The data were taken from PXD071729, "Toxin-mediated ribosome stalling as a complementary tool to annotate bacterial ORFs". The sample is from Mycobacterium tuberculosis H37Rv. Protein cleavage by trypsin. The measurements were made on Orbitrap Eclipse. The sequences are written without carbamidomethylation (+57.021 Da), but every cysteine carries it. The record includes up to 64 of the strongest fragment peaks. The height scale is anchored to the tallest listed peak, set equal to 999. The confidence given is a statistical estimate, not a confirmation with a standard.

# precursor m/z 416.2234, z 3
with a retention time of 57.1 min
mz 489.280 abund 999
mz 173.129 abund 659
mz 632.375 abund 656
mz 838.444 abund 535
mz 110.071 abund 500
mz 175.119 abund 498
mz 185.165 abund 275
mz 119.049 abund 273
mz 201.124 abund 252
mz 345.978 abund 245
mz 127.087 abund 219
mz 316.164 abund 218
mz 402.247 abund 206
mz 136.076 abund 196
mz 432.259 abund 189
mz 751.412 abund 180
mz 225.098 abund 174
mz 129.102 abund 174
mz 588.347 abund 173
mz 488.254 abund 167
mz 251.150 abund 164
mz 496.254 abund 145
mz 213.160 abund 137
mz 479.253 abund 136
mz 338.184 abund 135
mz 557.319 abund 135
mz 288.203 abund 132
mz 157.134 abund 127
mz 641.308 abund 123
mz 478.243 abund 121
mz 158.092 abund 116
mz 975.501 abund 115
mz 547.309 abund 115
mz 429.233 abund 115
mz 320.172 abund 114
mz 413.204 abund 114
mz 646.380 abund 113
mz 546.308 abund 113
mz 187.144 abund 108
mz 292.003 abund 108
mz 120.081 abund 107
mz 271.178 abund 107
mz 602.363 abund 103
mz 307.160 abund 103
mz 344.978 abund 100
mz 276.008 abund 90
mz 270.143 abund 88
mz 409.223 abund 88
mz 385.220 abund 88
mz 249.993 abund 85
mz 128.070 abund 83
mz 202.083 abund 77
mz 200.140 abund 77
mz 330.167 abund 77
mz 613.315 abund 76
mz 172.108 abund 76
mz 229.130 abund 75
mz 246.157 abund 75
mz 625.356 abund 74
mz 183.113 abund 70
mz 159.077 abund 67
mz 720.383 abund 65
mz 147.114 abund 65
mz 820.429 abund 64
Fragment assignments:
mz,ion
175.119,y1 +R
288.203,y2 +L
402.247,y3 +N
489.280,y4 +S
588.347,y5 +V
751.412,y6 +Y
838.444,y7 +S
975.501,y8 +H
488.254,y8^2
159.077,b2 +AS
409.223,b4 +IH
496.254,b5 +S
158.092,y1-NH3
271.178,y2-NH3
385.220,y3-NH3
820.429,y7-H2O
479.253,y8-H2O^2
478.243,b5-H2O
641.308,b6-H2O
173.129,internal-SI-CO
183.113,internal-SI-H2O
201.124,internal-SI
202.083,internal-SN
225.098,internal-HS
251.150,internal-IH
320.172,internal-SIH-H2O
338.184,internal-SIH
110.071,H immonium
136.076,Y immonium
Peptide candidates:
- ASIHSYVSNLR (99%)
Modified residues: none | Formula: C54H87N17O17 | Monoisotopic mass: 1245.6466 Da | Precursor mass error: +1.4 ppm | Order not fixed by the main ion series: A1-S2